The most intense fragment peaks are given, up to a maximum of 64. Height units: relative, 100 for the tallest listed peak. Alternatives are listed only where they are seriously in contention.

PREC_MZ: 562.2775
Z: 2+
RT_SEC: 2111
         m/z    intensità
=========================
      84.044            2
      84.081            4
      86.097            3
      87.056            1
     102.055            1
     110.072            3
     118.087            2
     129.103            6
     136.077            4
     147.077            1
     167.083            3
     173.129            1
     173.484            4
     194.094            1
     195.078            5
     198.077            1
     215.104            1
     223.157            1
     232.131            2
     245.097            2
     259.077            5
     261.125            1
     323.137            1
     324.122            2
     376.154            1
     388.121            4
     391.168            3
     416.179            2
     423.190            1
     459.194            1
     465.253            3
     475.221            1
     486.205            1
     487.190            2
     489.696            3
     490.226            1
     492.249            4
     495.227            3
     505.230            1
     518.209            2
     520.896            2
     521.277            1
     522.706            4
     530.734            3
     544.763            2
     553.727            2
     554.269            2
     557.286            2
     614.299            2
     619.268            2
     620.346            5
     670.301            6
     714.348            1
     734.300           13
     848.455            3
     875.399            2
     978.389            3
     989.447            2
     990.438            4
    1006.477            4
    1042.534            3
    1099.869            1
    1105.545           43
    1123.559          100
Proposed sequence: QM(ox)EVKPYNV, 99%
Chemical formula: C49H78N12O16S
Calculated mass: 1122.5379 Da
Precursor mass error: +2.2 ppm
Explained intensity: 51%
Bonds covered: 5 of 8
Protein: 3-ketodihydrosphingosine reductase (KDSR, Q06136)
Residues: 201-209
Taxon: Homo sapiens
Observed mass: 1122.540 Da
Residues whose order the peaks leave open: Q1-M2, E3-V4, P6-Y7
Annotation:
imm. E-H2O 84.044
imm. K-NH3 84.081
imm. N 87.056
imm. E 102.055
y1 118.087
imm. Y 136.077
y2-NH3 215.104
y2 232.131
b2-NH3 259.077
b3-NH3 388.121
y4-NH3 475.221
b4-H2O 486.205
b4-NH3 487.190
y4 492.249
b8-NH3^2 495.227
b5-H2O 614.299
y5 620.346
y7 848.455
b7-NH3 875.399
b8-NH3 989.447
b8 1006.477
p 1123.559

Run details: organism=Homo sapiens. HLA-I complexes from SK-N-MC/HLA-A*02:01 cells were immunoprecipitated (bb7.2 then w6/32) and acid-eluted. Peptides were fractionated on monolithic C18 RP-HPLC into pools, then analysed label-free on an Orbitrap Fusion. Experimental condition: run type: fraction series; strain: SK-N-MC expressing HLA-A*02:01; material: cells; health: Ewing sarcoma; treatment: untreated; extract: HLA class I peptides (bb7.2 immunoprecipitation); fraction: 5. Prep note: protease digestion skipped. MS/MS acquired on Orbitrap Fusion.